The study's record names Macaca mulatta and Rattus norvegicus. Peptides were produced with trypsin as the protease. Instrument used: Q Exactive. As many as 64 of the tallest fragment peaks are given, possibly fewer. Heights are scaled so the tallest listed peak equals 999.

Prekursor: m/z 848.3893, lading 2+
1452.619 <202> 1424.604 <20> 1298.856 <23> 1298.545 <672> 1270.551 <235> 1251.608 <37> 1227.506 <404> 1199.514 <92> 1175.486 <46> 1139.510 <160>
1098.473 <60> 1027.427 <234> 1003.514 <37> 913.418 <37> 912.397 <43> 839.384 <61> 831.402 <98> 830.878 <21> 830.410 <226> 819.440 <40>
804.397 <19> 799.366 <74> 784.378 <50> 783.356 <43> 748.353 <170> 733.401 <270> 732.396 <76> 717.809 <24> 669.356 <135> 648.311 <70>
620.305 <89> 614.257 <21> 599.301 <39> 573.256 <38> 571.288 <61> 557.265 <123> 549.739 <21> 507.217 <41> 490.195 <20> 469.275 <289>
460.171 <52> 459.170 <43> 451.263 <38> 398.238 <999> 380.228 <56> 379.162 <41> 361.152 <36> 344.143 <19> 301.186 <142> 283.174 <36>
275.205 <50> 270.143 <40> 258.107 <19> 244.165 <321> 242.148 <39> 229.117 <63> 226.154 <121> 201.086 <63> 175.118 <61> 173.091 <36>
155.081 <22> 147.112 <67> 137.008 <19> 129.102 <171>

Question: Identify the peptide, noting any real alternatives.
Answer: AEAERPEEDAEAPGPK [probable]

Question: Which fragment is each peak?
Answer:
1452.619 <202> [b14] 1424.604 <20> [unknown] 1298.856 <23> [unknown] 1298.545 <672> [b12] 1270.551 <235> [a12] 1251.608 <37> [unknown] 1227.506 <404> [b11] 1199.514 <92> [a11] 1175.486 <46> [unknown] 1139.510 <160> [y11]
1098.473 <60> [b10] 1027.427 <234> [b9] 1003.514 <37> [unknown] 913.418 <37> [y9] 912.397 <43> [b8] 839.384 <61> [parent-H2O^2] 831.402 <98> [unknown] 830.878 <21> [unknown] 830.410 <226> [unknown] 819.440 <40> [unknown]
804.397 <19> [unknown] 799.366 <74> [unknown] 784.378 <50> [y8] 783.356 <43> [b7] 748.353 <170> [y14^2] 733.401 <270> [unknown] 732.396 <76> [unknown] 717.809 <24> [b14-H2O^2] 669.356 <135> [y7] 648.311 <70> [y12^2]
620.305 <89> [unknown] 614.257 <21> [b11^2] 599.301 <39> [unknown] 573.256 <38> [unknown] 571.288 <61> [unknown] 557.265 <123> [b5] 549.739 <21> [b10^2] 507.217 <41> [unknown] 490.195 <20> [unknown] 469.275 <289> [y5]
460.171 <52> [unknown] 459.170 <43> [unknown] 451.263 <38> [unknown] 398.238 <999> [y4] 380.228 <56> [y4-H2O] 379.162 <41> [unknown] 361.152 <36> [unknown] 344.143 <19> [unknown] 301.186 <142> [y3] 283.174 <36> [y3-H2O]
275.205 <50> [unknown] 270.143 <40> [unknown] 258.107 <19> [unknown] 244.165 <321> [y2] 242.148 <39> [unknown] 229.117 <63> [unknown] 226.154 <121> [y2-H2O] 201.086 <63> [b2] 175.118 <61> [unknown] 173.091 <36> [a2]
155.081 <22> [PG internal] 147.112 <67> [y1] 137.008 <19> [unknown] 129.102 <171> [y1-H2O]

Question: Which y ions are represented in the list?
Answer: y1, y2, y3, y4, y5, y7, y8, y9, y11, y12 and y14.

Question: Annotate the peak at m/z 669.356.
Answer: m/z 669.356 is labelled y7, which refers to the last 7 residues (AEAPGPK), charge 1+.